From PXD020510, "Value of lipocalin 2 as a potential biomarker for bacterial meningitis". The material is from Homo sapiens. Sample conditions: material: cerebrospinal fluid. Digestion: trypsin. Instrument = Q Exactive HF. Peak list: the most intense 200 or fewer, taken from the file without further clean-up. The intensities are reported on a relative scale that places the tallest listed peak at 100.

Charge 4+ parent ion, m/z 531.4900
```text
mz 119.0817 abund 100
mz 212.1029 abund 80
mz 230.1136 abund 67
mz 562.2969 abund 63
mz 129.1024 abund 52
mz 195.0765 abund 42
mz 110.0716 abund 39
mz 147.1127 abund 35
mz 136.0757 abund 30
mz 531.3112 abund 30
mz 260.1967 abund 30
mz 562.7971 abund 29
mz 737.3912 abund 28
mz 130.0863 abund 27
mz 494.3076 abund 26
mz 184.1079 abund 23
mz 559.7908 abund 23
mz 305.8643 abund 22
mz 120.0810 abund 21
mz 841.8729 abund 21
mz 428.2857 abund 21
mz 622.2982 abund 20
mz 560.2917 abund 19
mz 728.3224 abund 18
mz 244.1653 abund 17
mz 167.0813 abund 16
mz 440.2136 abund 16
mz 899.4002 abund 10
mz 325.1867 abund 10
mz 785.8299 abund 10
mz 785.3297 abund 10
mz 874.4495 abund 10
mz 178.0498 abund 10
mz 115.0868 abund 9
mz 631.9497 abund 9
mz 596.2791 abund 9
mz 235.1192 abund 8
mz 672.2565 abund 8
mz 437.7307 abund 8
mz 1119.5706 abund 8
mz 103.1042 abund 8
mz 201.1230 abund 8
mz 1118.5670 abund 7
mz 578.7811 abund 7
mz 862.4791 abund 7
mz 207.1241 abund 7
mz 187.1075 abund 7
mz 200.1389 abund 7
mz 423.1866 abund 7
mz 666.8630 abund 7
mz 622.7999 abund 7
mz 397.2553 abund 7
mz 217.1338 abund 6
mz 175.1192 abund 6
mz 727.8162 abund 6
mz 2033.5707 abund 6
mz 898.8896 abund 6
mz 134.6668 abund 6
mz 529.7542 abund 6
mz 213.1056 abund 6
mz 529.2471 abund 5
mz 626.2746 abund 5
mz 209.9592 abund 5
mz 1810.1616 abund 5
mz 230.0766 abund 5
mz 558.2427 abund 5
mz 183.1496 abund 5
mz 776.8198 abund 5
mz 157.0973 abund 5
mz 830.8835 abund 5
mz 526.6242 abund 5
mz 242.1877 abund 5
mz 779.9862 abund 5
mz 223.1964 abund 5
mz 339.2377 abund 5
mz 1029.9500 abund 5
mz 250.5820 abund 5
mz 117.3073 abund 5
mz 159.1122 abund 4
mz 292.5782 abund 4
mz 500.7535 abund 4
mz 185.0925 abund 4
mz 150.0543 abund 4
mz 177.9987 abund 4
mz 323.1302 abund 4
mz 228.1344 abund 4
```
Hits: {"TQPNLDNC[+119.0041]PFHDQPHLK": 0.40}
Fragment matches:
mz,ion
147.1127,y1
260.1967,y2
397.2553,y3
494.3076,y4
737.3912,y6
874.4495,y7
437.7307,y7(2+)
1118.5670,y9
559.7908,y9(2+)
727.8162,y11(2+)
785.3297,y12(2+)
841.8729,y13(2+)
898.8896,y14(2+)
631.9497,y15(3+)
230.1136,b2
129.1024,y1-H2O
130.0863,y1-NH3
242.1877,y2-H2O
776.8198,y12-NH3(2+)
212.1029,b2-H2O
325.1867,internal-PNL
440.2136,internal-PNLD
110.0716,imm(H)
120.0810,imm(F)
213.1056,b2-H2O+i
560.2917,y9(2+)+i
785.8299,y12(2+)+i
1119.5706,y9+i